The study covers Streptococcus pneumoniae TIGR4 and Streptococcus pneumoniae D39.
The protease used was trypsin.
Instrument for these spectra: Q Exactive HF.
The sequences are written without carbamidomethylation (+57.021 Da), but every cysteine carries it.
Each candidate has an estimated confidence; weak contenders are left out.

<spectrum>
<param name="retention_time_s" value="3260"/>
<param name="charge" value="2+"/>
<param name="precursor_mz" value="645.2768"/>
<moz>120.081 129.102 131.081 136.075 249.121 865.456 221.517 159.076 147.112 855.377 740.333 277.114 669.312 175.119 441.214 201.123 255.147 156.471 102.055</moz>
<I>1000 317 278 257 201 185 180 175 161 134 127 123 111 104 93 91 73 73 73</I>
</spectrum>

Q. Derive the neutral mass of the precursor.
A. Neutral mass: 1288.539 Da; formula: (m/z − 1.00728) × 2.

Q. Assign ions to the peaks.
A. 147.11: y1 +K; 441.21: y3 +YM; 669.31: y5 +NN; 740.33: y6 +A; 855.38: y7 +D; 159.08: b2 +SA; 129.10: y1-H2O; 131.08: a2; 102.06: imm. E; 120.08: imm. F; 136.08: imm. Y

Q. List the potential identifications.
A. SAFEDANNYMK
Confidence: firm

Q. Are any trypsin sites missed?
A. Count: 0.

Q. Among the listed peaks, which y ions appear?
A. y1, y3, y5, y6 and y7.

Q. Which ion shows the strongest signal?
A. At m/z 120.081 the ion is imm. F, which denotes the immonium ion of phenylalanine.

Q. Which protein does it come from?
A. site-specific DNA-methyltransferase (adenine-specific) (hsdM, A0A0H2ZNQ8, Streptococcus pneumoniae), residues 111 to 121.